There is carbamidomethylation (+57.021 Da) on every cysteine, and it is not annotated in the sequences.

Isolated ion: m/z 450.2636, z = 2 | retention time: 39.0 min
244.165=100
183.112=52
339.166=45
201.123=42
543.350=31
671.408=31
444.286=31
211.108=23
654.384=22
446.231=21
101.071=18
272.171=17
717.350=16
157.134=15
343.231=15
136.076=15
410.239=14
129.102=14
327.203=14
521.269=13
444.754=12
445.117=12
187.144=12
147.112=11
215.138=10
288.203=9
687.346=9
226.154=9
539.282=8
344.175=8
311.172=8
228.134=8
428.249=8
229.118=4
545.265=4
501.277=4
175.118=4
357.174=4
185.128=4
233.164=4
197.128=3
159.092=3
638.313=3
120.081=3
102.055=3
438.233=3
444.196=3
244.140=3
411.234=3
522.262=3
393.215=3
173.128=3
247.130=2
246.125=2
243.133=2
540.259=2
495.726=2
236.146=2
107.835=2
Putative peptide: EVQVTVPK 0.99
Backbone bonds with an ion: 6 of 7 | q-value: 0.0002 | Organism: Homo sapiens | Cleavage: one end was not made by the enzyme
Assignments: 101.071 imm Q, 102.055 a1, 129.102 y1-H2O, 147.112 y1, 197.128 internal-VP, 201.123 a2, 211.108 b2-H2O, 226.154 y2-H2O, 228.134 internal-VQ, 229.118 b2, 244.165 y2, 327.203 y6-H2O++, 339.166 b3-H2O, 343.231 y3, 357.174 b3, 428.249 internal-VQVT, 438.233 b4-H2O, 444.286 y4, 539.282 b5-H2O, 540.259 b5-NH3, 543.350 y5, 654.384 y6-NH3, 671.408 y6

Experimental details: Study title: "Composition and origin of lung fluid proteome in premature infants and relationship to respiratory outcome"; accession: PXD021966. Species sampled: Homo sapiens. Global proteomics of tracheal aspirate and plasma from intubated extremely premature infants with lung injury, to find the composition and origin of lung fluid proteins and candidate biomarkers of later respiratory outcome. This deposit contains tracheal aspirate and plasma runs from different infants. Recorded for this sample: material: tracheal aspirate; clinical group: intubated premature infant with lung injury. Digestion was done with trypsin. Instrument and fragmentation method: Q Exactive, HCD.